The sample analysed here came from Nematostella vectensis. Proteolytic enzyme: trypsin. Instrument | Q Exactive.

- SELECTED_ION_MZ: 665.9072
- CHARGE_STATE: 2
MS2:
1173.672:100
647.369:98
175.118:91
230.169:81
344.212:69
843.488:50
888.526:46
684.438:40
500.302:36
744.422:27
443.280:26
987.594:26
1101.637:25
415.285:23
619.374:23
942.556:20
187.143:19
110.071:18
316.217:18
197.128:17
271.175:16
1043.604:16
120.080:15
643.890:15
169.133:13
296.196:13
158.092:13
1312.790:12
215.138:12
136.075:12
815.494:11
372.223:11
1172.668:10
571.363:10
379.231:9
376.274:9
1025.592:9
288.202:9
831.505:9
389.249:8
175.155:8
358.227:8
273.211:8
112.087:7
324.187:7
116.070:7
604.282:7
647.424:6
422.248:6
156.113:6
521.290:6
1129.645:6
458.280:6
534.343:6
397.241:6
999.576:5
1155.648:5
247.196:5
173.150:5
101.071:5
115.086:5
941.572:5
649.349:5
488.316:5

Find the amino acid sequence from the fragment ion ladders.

The 2+ precursor at m/z 665.9072 corresponds to a neutral mass of 1329.800 Da.

y ions, from the C-terminus, starting at water plus a proton (19.018):
y1 175.118: +156.100 = R
y2 288.202: +113.084 = L/I
y3 389.249: +101.047 = T
y4 488.316: +99.067 = V
y6 684.438: +196.122 = a gap that could be P + V
y7 831.505: +147.067 = F
y8 888.526: +57.021 = G
y9 987.594: +99.068 = V
From the end of the y ladder to the whole peptide (MH+): 343.21 = N with the terminal +229.16

b ladder, starting at 1.007 for a proton, read from the N-terminus:
b1 344.212: +343.205 = N with the terminal +229.16
b2 443.280: +99.068 = V
b3 500.302: +57.022 = G
b4 647.369: +147.067 = F
b5 744.422: +97.053 = P
b6 843.488: +99.066 = V
b7 942.556: +99.068 = V
b8 1043.604: +101.048 = T
From the last b ion up to MH+ less water: 269.19 = a gap that could be L/I + R

Spectrum assigned to (tmt)-NVGFPVVTIR (calc. 1329.797 Da). The mass differences alone cannot distinguish L from I.

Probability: 0.99
Ions assigned: 175.118 = y1, 288.202 = y2, 389.249 = y3, 488.316 = y4, 684.438 = y6, 831.505 = y7, 888.526 = y8, 987.594 = y9, 344.212 = b1, 443.280 = b2, 500.302 = b3, 647.369 = b4, 744.422 = b5, 843.488 = b6, 942.556 = b7, 1043.604 = b8, 158.092 = y1-17, 271.175 = y2-17, 372.223 = y3-17, 1025.592 = b8-18, 316.217 = a1, 415.285 = a2, 619.374 = a4, 815.494 = a6, 169.133 = int. PV-28, 187.143 = int. TI-28, 197.128 = int. PV, 215.138 = int. TI, 296.196 = int. PVV, 397.241 = int. PVVT, 112.087 = imm R-17, 120.080 = imm F, 230.169 = intact tag